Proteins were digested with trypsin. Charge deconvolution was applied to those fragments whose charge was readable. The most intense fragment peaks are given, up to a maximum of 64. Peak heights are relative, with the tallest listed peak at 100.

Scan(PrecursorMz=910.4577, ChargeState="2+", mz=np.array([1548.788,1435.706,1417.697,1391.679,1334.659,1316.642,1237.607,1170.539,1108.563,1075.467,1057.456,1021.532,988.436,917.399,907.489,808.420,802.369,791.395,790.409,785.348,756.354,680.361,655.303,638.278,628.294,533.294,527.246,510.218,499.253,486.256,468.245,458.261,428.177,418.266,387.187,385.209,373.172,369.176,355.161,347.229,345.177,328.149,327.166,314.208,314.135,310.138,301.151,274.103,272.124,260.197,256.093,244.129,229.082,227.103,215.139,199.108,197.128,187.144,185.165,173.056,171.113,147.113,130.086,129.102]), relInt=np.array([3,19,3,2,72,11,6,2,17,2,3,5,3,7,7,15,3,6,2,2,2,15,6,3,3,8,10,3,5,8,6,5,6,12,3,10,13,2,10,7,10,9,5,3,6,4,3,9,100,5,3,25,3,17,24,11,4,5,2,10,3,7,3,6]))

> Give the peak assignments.
y1 147.113
y2 260.197
y3 347.229
y4 418.266
y5 533.294
y6 680.361
y7 808.420
y8 907.489
y9 1021.532
y10 1108.563
y11 1237.607
y12 1334.659
y13 1435.706
y14 1548.788
b2 173.056
b3 272.124
b4 385.209
b5 486.256
y1-H2O 129.102
y1-NH3 130.086
y7-H2O 790.409
y7-NH3 791.395
y12-H2O 1316.642
y13-H2O 1417.697
b5-H2O 468.245
a3 244.129
a5 458.261
internal TP-CO 171.113
internal IT-CO 187.144
internal IT-H2O 197.128
internal TP 199.108
internal IT 215.139
internal PE 227.103
internal DAS-H2O 256.093
internal DAS 274.103
internal SNV 301.151
internal TPE-H2O 310.138
internal PES 314.135
internal VIT 314.208
internal TPE 328.149
internal DASL 387.187
internal PESN 428.177
internal PESNV 527.246
internal PESNVQ 655.303

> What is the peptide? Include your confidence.
DGVITPESNVQFDASLK 99%